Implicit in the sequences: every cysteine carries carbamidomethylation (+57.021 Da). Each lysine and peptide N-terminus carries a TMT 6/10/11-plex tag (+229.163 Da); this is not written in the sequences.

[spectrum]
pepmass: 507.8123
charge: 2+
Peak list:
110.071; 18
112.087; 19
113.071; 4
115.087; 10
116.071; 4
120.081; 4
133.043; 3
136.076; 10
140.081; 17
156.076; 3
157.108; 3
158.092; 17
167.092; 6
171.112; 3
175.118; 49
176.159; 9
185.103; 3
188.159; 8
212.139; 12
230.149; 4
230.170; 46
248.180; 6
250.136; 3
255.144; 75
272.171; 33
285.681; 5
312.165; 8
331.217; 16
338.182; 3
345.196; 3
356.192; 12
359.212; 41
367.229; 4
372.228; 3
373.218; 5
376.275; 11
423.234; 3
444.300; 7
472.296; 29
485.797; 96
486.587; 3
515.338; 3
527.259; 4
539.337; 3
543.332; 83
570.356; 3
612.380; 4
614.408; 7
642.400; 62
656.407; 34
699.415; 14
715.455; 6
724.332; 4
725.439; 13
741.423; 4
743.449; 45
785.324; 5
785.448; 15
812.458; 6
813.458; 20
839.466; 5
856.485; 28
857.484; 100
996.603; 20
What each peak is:
175.118  y1
272.171  y2
373.218  y3
656.407  y6
359.212  b1
472.296  b2
543.332  b3
642.400  b4
743.449  b5
157.108  y1-18
158.092  y1-17
255.144  y2-17
356.192  y3-17
725.439  b5-18
331.217  a1
444.300  a2
515.338  a3
614.408  a4
715.455  a5
171.112  internal AV
112.087  imm. R-17
230.170  tag ion
Leading candidate: EIAVTPR (very strong)
PTMs: only the fixed ones
Calculated monoisotopic mass: 1013.6072 Da
Mass error: +2.8 ppm
Cleavages seen: 6 of 6
Protein match: HMG box domain-containing protein (NEMVEDRAFT_v1g247202, A7SSV1)
Organism: Nematostella vectensis
Precursor neutral mass: 1013.610 Da

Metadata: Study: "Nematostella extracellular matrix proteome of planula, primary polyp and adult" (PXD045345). Taxonomy: Nematostella vectensis. Sample conditions: material: decellularized mesoglea (extracellular matrix). The enzyme used for digestion was trypsin. The instrument used was Q Exactive.